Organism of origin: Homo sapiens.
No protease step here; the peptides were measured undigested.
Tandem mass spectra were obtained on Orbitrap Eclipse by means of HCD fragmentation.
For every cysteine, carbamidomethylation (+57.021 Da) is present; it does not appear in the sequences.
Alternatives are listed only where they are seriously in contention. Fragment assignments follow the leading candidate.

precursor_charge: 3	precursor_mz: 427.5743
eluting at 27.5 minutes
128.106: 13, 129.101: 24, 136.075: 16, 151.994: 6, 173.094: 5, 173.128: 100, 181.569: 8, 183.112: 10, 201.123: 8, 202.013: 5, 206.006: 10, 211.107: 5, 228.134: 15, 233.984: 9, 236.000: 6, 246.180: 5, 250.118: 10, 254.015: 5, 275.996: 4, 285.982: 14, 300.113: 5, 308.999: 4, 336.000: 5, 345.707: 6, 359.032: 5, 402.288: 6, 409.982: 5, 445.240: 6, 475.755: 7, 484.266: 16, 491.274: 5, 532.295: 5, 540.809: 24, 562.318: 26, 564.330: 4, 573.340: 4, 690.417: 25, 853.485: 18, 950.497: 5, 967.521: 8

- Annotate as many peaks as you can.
  m/z 136.08: imm. Y
m/z 173.13: a2
m/z 183.11: b2-H2O
m/z 201.12: b2
m/z 246.18: y2
m/z 345.71: y5++
m/z 402.29: y3
m/z 445.24: int(KCR)
m/z 475.76: y7-NH3++
m/z 484.27: y7++
m/z 532.30: y8-NH3++
m/z 540.81: y8++
m/z 562.32: y4
m/z 690.42: y5
m/z 853.49: y6
m/z 950.50: y7-NH3
m/z 967.52: y7

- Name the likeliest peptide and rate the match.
  SILNYKCRKV - secure, 99%

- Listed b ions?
  b2.

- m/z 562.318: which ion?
  You are looking at y4 at m/z 562.318, which corresponds to the last 4 residues (CRKV), charge 1+.